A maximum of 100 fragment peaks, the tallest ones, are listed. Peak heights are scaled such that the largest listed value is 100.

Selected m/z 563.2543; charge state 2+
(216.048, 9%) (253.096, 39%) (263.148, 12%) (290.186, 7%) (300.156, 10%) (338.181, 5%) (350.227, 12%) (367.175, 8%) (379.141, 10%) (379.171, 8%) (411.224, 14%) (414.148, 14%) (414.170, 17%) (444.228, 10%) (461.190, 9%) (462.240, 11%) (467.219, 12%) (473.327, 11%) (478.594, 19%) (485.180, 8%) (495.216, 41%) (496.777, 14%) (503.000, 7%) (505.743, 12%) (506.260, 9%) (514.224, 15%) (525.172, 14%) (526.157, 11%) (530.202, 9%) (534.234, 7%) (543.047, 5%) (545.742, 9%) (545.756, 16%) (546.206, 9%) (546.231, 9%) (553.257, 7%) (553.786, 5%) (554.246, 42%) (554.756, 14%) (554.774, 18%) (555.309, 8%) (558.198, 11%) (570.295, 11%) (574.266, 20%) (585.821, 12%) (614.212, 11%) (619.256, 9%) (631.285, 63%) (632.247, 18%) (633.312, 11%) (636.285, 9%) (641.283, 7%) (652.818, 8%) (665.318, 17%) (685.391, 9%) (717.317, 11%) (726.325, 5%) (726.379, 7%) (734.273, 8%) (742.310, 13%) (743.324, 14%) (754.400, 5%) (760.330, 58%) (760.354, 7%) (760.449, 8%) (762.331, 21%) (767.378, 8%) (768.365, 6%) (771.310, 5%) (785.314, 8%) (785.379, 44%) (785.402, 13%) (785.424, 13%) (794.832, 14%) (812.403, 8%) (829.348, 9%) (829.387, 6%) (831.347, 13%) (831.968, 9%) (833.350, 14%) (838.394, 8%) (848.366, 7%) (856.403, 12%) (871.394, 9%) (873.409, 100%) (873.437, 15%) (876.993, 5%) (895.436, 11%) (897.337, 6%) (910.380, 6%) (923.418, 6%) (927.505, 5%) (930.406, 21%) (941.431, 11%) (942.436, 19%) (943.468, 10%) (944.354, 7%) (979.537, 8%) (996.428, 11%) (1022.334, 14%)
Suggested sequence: DHLEGLY[+79.9663]AK
How sure: very strong
Runners-up: none close
Modified residues: phosphorylation on Y7
Formula: C47H73N12O18P
Theoretical neutral mass: 1124.4903 Da
Precursor error: +3.3 ppm
Bond coverage: 6 of 8
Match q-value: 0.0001
Neutral mass: 1124.494 Da
Residues whose order the peaks leave open: Y7-K9
Explained peaks: 873.409 (y7); 631.285 (y5); 760.330 (y6); 554.246 (p-H2O(2+)); 495.216 (b4); 253.096 (b2); 574.266 (y4); 665.318 (b6); 742.310 (y6-H2O); 505.743 (y8(2+)); 300.156 (LEG internal); 485.180 (GLY[+79.9663]A internal); 534.234 (b5-H2O); 338.181 (a3)

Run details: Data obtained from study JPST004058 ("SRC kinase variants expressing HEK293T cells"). Sample source (organism): Homo sapiens. Sample conditions: strain: HEK293T; material: cell lysate; extract: TiO2 phosphopeptide enrichment. Protein cleavage by trypsin.